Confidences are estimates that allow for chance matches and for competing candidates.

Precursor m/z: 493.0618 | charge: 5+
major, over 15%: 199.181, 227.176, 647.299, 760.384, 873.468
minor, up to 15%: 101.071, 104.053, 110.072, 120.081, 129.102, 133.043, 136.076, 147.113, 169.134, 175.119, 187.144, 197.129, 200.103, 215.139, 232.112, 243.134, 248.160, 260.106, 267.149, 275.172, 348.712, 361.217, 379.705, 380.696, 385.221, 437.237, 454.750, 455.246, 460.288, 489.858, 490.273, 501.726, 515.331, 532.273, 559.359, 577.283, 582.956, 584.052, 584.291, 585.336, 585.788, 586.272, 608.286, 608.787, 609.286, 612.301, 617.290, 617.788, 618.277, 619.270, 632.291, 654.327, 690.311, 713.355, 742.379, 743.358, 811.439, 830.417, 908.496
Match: KPVKDFASC(+57.02)HLAQAPN(+0.98)HVVVSR
How sure: 0.98
Modifications: carbamidomethylation on C9 and deamidation on N16
Intensity explained: 19%
Backbone bonds with an ion: 11 of 21
Fragment annotation: b8 = 873.468; y4 = 460.288; imm. H = 110.072; y5 = 559.359; y8^2 = 454.750; y6^2 = 348.712; b10^2 = 585.788; imm. F = 120.081; b10-NH3^2 = 577.283; b8^2 = 437.237; imm. Q = 101.071; imm. C(cam) = 133.043; y3 = 361.217; y8 = 908.496; y1 = 175.119; y9^2 = 490.273; b7-NH3^2 = 385.221; y16^3 = 582.956; y7 = 811.439

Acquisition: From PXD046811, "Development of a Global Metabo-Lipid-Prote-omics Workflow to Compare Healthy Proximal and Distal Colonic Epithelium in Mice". The material is from Mus musculus. MTBE/MeOH/NH4Cl extraction; protein pellet lysed in urea, reduced, alkylated, trypsin digested, C18 desalted; nanoLC Q Exactive HF-X, DDA, positive mode. Sample details: genotype: wild type; health: healthy. The protein sample was treated with trypsin for digestion. Instrument: Q Exactive HF-X, HCD.